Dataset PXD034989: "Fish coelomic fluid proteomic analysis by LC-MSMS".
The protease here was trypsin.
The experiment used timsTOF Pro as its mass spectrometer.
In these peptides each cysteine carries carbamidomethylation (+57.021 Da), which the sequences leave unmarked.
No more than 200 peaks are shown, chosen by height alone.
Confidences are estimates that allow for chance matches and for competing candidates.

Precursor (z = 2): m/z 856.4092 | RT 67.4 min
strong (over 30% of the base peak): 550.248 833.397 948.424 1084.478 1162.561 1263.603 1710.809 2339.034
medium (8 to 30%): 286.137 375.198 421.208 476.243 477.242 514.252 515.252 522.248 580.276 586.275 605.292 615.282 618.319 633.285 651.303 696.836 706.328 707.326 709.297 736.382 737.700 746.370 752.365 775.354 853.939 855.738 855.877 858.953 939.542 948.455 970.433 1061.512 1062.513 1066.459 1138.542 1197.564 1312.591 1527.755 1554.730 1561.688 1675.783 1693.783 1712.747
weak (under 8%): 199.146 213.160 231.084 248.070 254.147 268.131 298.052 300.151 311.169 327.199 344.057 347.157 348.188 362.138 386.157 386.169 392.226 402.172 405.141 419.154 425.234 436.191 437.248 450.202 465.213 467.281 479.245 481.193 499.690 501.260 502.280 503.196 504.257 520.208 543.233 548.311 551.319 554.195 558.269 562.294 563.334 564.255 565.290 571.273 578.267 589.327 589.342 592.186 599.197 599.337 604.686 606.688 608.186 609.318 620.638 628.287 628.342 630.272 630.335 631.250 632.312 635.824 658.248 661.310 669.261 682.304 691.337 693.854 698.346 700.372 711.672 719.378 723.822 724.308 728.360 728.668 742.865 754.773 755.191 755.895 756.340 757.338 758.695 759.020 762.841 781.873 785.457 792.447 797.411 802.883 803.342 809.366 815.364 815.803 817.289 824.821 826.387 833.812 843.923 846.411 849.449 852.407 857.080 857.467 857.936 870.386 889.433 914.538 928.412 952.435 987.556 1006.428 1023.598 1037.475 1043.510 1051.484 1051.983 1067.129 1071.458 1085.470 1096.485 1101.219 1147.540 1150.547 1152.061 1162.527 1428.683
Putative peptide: GLDYTTIDDEITAER
Certainty: confident
Chemical formula: C72H114N18O30; Precursor error: +5.3 ppm; Bond coverage: 9 of 14; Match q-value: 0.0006
Annotated peaks: 268.13 b3-H2O+; 286.14 b3+; 375.20 y3+; 476.24 y4+; 477.24 y4+ isotope; 479.25 int(YTTI); 481.19 int(DYTT); 522.25 y9-H2O++; 550.25 b5+; 589.33 y5+; 632.31 y11++; 633.29 b6-H2O+; 651.30 b6+; 700.37 y6-H2O+; 746.37 b7-H2O+; 762.84 y13-NH3++; 833.40 y7+; 948.42 y8+; 1043.51 y9-H2O+; 1061.51 y9+; 1062.51 y9+ isotope; 1162.56 y10+; 1263.60 y11+